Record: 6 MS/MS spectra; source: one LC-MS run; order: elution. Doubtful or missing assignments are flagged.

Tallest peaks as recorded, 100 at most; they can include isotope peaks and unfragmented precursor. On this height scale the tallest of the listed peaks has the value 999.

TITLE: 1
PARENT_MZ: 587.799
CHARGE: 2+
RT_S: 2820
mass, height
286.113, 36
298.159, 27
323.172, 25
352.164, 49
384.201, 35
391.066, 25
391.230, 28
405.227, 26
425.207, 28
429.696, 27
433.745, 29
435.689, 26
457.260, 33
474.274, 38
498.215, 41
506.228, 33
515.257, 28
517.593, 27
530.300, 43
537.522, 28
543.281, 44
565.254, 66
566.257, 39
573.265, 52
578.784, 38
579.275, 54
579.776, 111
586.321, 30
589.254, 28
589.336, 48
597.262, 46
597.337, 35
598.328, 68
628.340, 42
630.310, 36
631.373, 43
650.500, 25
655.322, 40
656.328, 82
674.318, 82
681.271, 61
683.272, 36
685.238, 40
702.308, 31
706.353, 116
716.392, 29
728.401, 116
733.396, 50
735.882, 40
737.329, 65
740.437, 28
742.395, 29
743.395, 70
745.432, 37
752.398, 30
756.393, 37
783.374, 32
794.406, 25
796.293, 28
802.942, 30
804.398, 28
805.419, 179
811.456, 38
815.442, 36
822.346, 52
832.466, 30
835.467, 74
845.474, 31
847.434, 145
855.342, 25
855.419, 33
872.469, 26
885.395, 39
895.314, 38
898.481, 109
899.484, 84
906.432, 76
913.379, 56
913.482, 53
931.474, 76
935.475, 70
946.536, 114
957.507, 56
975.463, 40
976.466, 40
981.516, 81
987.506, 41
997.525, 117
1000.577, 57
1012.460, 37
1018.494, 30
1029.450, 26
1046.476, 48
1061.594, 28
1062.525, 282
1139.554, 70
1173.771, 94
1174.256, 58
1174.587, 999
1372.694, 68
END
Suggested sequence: unidentified

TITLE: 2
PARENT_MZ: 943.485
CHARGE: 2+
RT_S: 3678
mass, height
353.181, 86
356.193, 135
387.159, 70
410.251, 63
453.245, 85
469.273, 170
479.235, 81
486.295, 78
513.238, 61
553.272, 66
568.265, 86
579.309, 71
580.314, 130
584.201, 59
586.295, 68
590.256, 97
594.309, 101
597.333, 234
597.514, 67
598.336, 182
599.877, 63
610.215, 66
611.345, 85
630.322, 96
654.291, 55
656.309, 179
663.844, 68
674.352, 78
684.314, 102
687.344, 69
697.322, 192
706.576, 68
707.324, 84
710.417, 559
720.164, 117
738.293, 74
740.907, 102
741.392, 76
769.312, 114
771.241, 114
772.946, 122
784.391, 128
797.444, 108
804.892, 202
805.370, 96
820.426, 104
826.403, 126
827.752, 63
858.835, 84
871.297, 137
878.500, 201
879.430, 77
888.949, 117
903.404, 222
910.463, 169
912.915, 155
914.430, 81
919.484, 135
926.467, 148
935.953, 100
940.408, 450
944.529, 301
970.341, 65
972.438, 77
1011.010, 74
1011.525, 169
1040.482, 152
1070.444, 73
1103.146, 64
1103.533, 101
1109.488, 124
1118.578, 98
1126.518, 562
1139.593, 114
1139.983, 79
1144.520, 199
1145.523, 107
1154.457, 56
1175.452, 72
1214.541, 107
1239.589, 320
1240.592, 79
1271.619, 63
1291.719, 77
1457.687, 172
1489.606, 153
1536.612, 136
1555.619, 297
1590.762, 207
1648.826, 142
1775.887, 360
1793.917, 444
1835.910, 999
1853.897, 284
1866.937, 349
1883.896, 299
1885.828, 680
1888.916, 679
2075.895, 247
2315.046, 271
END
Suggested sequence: no peptide assigned

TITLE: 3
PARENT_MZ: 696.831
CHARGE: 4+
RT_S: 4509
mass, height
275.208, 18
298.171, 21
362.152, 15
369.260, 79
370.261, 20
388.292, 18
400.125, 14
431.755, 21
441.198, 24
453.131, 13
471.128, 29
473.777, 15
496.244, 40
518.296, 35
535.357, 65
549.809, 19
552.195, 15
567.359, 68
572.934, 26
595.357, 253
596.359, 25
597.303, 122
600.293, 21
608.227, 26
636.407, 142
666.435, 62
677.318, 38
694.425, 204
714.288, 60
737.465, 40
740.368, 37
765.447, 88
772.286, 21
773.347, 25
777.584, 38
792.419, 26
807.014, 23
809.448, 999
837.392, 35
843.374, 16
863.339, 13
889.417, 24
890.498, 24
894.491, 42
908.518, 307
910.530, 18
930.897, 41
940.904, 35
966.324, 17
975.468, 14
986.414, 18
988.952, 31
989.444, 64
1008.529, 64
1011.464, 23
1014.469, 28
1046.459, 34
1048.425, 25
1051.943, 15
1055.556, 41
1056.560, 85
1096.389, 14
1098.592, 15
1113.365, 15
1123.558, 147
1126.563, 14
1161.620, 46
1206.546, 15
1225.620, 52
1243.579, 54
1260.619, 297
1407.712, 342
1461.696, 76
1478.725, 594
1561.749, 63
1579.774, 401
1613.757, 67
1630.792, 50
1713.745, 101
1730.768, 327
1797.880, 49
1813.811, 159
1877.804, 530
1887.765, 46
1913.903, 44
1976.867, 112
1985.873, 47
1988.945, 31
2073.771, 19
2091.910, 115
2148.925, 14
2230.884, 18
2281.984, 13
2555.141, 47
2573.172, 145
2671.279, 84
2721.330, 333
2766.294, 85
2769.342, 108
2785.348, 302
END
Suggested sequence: none found

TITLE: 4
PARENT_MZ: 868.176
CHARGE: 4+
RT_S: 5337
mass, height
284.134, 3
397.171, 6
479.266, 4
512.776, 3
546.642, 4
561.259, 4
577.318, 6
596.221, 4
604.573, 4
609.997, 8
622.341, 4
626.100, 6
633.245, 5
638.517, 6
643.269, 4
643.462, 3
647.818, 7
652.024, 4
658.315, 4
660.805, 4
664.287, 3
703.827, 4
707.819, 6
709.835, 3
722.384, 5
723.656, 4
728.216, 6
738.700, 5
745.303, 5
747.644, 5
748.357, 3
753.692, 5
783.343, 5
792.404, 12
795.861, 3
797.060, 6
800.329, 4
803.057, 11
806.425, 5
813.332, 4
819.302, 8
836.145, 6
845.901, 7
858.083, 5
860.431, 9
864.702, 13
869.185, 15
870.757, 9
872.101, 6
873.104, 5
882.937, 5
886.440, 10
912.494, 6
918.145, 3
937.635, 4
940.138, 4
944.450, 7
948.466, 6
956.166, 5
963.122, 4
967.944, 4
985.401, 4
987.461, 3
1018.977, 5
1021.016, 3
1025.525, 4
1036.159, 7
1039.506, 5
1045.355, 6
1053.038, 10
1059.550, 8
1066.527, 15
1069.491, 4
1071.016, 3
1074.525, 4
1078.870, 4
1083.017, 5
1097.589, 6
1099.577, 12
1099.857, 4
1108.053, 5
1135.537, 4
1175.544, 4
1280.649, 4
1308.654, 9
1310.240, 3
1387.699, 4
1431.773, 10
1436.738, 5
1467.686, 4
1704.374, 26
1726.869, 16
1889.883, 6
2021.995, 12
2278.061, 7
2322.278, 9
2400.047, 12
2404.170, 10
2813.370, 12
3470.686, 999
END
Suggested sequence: no reliable match

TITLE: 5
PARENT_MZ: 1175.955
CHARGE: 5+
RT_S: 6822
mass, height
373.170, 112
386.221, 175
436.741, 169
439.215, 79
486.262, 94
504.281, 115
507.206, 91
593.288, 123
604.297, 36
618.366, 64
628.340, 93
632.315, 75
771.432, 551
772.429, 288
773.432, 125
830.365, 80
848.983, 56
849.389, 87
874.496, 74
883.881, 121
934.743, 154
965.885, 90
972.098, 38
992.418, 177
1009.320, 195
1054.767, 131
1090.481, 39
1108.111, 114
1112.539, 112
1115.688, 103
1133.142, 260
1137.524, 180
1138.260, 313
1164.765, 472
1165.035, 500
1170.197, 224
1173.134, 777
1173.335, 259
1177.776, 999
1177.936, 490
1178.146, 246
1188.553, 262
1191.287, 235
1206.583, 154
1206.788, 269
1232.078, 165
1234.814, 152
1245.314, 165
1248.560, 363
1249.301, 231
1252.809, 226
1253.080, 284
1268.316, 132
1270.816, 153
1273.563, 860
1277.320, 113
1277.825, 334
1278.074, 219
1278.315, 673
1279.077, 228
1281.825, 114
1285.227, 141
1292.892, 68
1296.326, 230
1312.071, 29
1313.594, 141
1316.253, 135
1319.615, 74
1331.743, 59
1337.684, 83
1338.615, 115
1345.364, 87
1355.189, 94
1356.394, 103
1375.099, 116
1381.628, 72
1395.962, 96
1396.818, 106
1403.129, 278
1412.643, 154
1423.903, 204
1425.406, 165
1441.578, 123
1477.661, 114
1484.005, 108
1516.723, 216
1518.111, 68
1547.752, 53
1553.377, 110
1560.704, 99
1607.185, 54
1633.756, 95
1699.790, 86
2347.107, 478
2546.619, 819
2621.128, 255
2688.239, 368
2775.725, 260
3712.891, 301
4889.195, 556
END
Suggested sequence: unassigned

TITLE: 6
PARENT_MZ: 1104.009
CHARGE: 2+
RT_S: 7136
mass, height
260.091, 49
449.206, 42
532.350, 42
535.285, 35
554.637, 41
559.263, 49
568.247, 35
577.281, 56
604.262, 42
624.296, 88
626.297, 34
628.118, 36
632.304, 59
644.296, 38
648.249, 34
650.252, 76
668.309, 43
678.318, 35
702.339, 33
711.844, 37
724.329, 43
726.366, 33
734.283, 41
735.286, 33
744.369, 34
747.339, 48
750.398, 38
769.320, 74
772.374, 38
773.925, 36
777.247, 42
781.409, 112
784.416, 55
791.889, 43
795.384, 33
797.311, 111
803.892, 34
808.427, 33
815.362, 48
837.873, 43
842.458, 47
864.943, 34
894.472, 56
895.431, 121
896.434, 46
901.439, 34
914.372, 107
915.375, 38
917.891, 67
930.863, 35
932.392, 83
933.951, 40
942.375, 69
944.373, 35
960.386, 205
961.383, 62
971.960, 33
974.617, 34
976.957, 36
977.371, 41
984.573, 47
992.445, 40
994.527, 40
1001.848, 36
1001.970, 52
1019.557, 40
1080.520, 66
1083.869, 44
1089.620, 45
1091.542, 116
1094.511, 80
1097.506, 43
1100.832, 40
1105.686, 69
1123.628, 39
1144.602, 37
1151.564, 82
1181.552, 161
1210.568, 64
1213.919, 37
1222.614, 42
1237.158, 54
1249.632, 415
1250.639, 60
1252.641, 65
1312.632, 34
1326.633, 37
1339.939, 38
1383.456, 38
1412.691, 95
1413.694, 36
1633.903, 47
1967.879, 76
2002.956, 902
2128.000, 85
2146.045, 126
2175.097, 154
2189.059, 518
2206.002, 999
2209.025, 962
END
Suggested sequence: not identified

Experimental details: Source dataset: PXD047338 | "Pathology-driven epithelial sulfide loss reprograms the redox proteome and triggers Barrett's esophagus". Species: Homo sapiens. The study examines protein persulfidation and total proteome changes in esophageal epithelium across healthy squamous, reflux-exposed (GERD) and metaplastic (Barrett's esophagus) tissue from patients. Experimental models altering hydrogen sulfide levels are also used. The sample: material: esophageal biopsy. Enzymatic digestion was performed using trypsin. MS used: timsTOF Pro 2.